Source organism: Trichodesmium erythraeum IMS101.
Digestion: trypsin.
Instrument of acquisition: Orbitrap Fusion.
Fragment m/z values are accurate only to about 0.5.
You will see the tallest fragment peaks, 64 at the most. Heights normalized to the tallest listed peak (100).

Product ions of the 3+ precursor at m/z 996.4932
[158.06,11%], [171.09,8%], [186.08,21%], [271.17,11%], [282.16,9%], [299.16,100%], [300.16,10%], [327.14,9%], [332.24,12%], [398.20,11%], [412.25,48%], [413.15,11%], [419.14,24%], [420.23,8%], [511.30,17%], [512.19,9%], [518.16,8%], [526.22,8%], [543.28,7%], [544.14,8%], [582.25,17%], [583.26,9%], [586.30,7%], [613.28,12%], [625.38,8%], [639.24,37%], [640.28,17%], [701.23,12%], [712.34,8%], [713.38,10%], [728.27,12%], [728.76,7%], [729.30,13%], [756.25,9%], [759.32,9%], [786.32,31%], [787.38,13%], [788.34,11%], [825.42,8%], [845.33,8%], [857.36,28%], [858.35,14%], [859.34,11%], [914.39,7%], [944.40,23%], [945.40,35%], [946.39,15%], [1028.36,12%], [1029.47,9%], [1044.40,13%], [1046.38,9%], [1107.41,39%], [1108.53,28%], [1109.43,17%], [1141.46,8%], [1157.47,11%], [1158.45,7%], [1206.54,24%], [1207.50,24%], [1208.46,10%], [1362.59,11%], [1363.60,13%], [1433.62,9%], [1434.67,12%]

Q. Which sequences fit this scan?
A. NAIIVDESADLDQAVAGVVYSAFGYSGQK (confidence 99%)

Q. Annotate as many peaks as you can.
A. 158.06 a2 | 186.08 b2 | 271.17 a3 | 282.16 b3-NH3 | 299.16 b3 | 332.24 y3 | 412.25 b4 | 413.15 b4 isotope | 419.14 y4 | 420.23 y4 isotope | 511.30 b5 | 582.25 y5 | 639.24 y6 | 640.28 y6 isotope | 728.27 b14++ | 786.32 y7 | 787.38 y7 isotope | 825.42 b8-NH3 | 857.36 y8 | 858.35 y8 isotope | 944.40 y9 | 1028.36 b10 | 1029.47 b10 isotope | 1107.41 y10 | 1108.53 y10 isotope | 1141.46 b11 | 1206.54 y11 | 1362.59 y13 | 1433.62 y14

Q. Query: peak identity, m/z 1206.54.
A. The peak at m/z 1206.54 comes from y11, that is, the last 11 residues (VYSAFGYSGQK), charge 1+.

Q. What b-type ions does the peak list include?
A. b2, b3, b4, b5, b10, b11 and b14.

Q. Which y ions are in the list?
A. y3, y4, y5, y6, y7, y8, y9, y10, y11, y13 and y14.